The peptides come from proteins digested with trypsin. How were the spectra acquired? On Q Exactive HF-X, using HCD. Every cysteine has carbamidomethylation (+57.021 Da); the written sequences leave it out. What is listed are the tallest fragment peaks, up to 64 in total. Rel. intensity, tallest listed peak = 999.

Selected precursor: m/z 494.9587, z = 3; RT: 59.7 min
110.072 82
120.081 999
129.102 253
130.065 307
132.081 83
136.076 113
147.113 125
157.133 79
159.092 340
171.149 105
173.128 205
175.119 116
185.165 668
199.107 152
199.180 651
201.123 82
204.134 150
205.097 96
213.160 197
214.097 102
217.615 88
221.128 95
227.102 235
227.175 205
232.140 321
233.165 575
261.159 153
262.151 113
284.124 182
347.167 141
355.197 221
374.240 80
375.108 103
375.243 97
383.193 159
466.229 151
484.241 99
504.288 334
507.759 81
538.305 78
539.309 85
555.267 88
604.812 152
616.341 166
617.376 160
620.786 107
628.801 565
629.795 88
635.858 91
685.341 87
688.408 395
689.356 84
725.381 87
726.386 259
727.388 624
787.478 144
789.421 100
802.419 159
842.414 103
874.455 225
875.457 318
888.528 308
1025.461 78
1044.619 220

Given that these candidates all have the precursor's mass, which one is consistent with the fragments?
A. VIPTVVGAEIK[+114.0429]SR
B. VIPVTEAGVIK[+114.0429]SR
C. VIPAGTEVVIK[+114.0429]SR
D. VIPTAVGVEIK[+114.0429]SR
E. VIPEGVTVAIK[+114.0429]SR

E (VIPEGVTVAIK[+114.0429]SR).

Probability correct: 99%
Annotated peaks:
- 185.165: a2
- 688.408: y5
- 504.288: y3
- 888.528: y7
- 1044.619: y9
- 213.160: b2
- 284.124: PEG internal
- 617.376: y4
- 383.193: PEGV internal
- 787.478: y6
- 175.119: y1
- 262.151: y2
- 484.241: PEGVT internal
- 635.858: y11++